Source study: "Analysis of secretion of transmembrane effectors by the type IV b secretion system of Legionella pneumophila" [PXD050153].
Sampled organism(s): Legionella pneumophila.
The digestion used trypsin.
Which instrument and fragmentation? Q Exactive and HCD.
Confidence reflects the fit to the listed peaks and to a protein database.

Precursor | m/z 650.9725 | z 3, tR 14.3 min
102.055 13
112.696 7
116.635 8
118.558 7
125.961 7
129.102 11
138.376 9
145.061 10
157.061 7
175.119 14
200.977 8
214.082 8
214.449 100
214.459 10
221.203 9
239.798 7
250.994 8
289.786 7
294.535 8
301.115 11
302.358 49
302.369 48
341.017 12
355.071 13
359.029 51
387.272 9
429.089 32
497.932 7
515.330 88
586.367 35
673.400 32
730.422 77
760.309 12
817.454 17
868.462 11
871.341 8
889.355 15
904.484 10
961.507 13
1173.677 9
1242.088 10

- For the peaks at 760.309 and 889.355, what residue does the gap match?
  With a residue mass of 129.043, glutamate (E) matches the gap of 129.046.

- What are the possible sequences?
  KNEEDGSETGSSGSAGAVLR
Estimated probability: 0.99

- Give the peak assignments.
  imm. E at 102.055, y1 at 175.119, y3 at 387.272, y5 at 515.330, y6 at 586.367, y7 at 673.400, y8 at 730.422, b7 at 760.309, y9 at 817.454, b8-H2O at 871.341, b8 at 889.355, y10 at 904.484, y11 at 961.507

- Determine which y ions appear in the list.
  y1, y3, y5, y6, y7, y8, y9, y10 and y11.

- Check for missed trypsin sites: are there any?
  1 skipped, after K1.